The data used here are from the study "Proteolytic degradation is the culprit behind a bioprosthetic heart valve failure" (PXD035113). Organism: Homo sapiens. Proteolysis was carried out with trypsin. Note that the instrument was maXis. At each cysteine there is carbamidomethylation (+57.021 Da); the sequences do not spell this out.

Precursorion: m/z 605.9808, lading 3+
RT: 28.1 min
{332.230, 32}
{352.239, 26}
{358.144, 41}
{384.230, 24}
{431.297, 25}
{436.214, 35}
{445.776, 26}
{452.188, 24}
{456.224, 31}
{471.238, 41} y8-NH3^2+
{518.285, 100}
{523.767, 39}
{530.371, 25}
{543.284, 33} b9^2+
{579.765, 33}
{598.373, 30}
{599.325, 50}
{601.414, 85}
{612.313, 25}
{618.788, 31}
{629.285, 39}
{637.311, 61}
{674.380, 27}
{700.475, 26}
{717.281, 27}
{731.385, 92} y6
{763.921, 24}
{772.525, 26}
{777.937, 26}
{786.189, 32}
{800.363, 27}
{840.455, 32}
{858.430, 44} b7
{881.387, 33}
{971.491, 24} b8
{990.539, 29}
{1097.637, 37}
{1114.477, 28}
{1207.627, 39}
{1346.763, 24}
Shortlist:
1. MQLKPMEINPEMLNK | low
Neutral mass: 1814.921 Da